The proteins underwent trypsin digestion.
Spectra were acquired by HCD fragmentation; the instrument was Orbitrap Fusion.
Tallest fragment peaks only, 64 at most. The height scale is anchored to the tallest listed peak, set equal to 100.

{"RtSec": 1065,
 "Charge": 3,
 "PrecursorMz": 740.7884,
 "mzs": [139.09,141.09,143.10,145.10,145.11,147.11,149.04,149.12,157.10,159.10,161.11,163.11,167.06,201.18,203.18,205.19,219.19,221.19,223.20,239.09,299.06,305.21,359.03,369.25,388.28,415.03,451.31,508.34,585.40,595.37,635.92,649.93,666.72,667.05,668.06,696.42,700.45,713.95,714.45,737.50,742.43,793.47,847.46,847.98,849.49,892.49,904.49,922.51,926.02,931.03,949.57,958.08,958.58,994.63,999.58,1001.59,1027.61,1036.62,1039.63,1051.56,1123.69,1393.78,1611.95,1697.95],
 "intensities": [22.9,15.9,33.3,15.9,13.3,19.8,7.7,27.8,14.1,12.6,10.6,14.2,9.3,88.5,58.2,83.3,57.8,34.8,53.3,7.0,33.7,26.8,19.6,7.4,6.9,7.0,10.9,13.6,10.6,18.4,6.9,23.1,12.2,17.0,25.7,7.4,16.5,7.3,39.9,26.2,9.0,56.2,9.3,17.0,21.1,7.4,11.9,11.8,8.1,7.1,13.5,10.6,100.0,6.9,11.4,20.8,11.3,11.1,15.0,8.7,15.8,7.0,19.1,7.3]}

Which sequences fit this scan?
(+304.21)-K(+304.21)K(+304.21)EEPTSGK(+304.21), probability 0.99

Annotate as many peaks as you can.
793.47 (y5+), 714.45 (b4++), 305.21 (tag ion), 737.50 (b1+), 649.93 (b3++), 595.37 (y3+), 508.34 (y2+), 904.49 (y6-H2O+), 922.51 (y6+), 451.31 (y1+), 585.40 (b2++), 742.43 (y8++), 1051.56 (y7+), 696.42 (y4+), 369.25 (b1++)

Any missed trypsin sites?
Number missed: 2, directly after K1 and K2.

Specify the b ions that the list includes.
b1, b2, b3 and b4.

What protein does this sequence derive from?
Myosin-2 (MYH2, Q9TV63), residues 206 to 214 (not unique: other genes encoding it, 5).